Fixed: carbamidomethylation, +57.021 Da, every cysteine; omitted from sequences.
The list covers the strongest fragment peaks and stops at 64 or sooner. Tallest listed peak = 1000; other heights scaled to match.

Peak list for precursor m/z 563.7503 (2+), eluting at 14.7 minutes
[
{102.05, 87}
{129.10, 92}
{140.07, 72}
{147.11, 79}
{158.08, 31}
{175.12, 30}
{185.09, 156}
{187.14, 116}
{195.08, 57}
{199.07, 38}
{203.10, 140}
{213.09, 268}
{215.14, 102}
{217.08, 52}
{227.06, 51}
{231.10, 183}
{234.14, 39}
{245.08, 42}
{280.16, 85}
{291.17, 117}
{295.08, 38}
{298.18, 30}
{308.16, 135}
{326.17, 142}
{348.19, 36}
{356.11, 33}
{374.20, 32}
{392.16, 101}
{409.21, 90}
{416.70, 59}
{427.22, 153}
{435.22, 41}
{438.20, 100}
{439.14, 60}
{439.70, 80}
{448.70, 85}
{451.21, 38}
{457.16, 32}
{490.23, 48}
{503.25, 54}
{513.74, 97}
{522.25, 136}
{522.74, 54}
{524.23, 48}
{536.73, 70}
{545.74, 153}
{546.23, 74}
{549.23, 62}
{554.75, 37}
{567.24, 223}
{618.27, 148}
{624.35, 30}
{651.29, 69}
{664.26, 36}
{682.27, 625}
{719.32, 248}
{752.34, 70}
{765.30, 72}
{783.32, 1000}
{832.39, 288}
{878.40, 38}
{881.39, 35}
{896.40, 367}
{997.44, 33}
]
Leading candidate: ETLTDEM(+15.99)GSK 0.99
Modified residues: oxidation on M7 | Chemical formula: C44H75N11O21S | Monoisotopic mass: 1125.4860 Da | Precursor mass error: +0.1 ppm | Matched intensity: 70% | Backbone bonds with an ion: 9 of 9 | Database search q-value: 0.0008 | Observed mass: 1125.486 Da | Stretches of unproven order: none
Marked peaks:
mz,ion
102.05,a1
129.10,y1-H2O
147.11,y1
187.14,int TL-CO
199.07,int TD-H2O
203.10,a2
213.09,b2-H2O
215.14,int TL
217.08,int TD
227.06,int DE-H2O
231.10,b2
234.14,y2
245.08,int DE
291.17,y3
326.17,b3-H2O
374.20,y4-CH4SO
392.16,y7++
427.22,b4-H2O
438.20,y4
439.70,y8-H2O++
448.70,y8++
490.23,y9-H2O++
503.25,y5-CH4SO
549.23,y5-H2O
567.24,y5
618.27,y6-CH4SO
664.26,y6-H2O
682.27,y6
719.32,y7-CH4SO
765.30,y7-H2O
783.32,y7
878.40,y8-H2O
896.40,y8
997.44,y9

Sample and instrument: Experimental condition: run type: standard; material: synthetic tryptic peptide pool. MS2 spectra: HCD, acquired on Orbitrap Fusion ETD. Sample: chemically synthesised peptides.